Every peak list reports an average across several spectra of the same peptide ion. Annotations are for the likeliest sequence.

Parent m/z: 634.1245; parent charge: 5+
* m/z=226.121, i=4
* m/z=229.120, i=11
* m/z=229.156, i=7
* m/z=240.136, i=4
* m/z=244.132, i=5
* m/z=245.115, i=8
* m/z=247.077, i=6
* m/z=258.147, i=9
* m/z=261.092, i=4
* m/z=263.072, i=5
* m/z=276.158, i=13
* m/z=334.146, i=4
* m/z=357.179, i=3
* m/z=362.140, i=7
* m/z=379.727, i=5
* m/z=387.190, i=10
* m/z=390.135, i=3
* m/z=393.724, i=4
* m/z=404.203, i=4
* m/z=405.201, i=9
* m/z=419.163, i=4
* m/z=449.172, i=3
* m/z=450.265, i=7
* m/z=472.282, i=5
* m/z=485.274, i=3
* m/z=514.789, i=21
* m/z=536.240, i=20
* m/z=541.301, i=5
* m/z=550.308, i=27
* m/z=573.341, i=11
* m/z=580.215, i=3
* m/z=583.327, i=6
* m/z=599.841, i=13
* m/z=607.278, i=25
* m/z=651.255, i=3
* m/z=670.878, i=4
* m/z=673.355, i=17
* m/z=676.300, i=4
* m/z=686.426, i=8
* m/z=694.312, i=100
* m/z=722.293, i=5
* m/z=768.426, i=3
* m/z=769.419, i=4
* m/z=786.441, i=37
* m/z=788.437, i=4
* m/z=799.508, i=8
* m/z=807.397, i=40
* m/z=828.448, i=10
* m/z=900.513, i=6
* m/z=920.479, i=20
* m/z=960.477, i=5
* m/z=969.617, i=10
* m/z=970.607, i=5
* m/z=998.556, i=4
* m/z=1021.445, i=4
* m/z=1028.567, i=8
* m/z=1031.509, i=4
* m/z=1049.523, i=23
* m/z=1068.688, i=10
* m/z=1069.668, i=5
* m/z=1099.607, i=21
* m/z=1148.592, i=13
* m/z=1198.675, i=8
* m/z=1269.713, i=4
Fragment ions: 276.158 (y2), 405.201 (y3), 536.240 (y4), 607.278 (y5), 694.312 (y6), 807.397 (y7), 404.203 (y7++), 920.479 (y8), 1049.523 (y9), 1148.592 (y10), 673.355 (b6), 786.441 (b7), 393.724 (b7++), 450.265 (b8++), 1028.567 (b9), 514.789 (b9++), 1099.607 (b10), 550.308 (b10++), 1198.675 (b11), 599.841 (b11++), 1269.713 (b12), 670.878 (b13++), 960.477 (b18++), 258.147 (y2-H2O), 387.190 (y3-H2O), 676.300 (y6-H2O), 1031.509 (y9-H2O), 768.426 (b7-H2O), 769.419 (b7-NH3), 541.301 (b10-H2O++), 828.448 (b16-H2O++), 229.120 (int VE), 244.132 (int KD), 247.077 (int MD), 261.092 (int ME), 334.146 (int M[+15.9949]SV), 357.179 (int DQI), 390.135 (int MEE), 419.163 (int SAME), 485.274 (int KDQI)
Plausible peptides:
  SITKDQIIEAVAAM[+15.9949]SVMDVVELISAMEEK, probability 50%
  SITKDQIIEAVAAMSVM[+15.9949]DVVELISAMEEK, probability 45%
The peaks do not settle the modification site.
From protein: Large ribosomal subunit protein bL12 (rplL, P0A7K2)
Protein positions: 2-30

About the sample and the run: This sample is of Escherichia coli origin. Peptide fragmentation: HCD.